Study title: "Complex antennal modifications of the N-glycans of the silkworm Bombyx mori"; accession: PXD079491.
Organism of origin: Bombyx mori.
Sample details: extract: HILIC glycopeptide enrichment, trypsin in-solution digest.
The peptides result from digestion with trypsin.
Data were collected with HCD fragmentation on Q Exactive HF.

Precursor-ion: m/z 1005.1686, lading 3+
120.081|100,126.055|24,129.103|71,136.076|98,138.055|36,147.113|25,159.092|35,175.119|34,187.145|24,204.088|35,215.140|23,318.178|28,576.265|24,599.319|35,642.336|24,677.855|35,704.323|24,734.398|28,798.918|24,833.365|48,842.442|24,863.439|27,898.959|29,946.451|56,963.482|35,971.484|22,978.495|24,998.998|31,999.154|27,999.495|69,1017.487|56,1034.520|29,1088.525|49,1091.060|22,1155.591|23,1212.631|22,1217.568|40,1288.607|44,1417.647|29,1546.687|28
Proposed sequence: RLEAEKDELQAALEEAEAALEQEE(cam)NK
Chance of being right: 30%
Other candidates: RLEAEKDELQAALEEAEAALEQE(cam)ENK, 30%
Same sequence; the site is what is uncertain.
Observed mass: 3012.484 Da
Fragment assignments (first sequence): 129.103 is y1-H2O+; 147.113 is y1+; 576.265 is y4+; 599.319 is b5+; 642.336 is b11++; 677.855 is b12++; 704.323 is y5+; 734.398 is b13++; 798.918 is b14++; 833.365 is y6+; 842.442 is b7+; 863.439 is b15++; 898.959 is b16++; 946.451 is y7+; 963.482 is b17++; 971.484 is b8+; 998.998 is b18++; 999.154 is precursor-H2O+++; 999.495 is precursor-NH3+++; 1017.487 is y8+; 1034.520 is b19++; 1088.525 is y9+; 1091.060 is b20++; 1155.591 is b21++; 1212.631 is b10+; 1217.568 is y10+; 1288.607 is y11+; 1417.647 is y12+; 1546.687 is y13+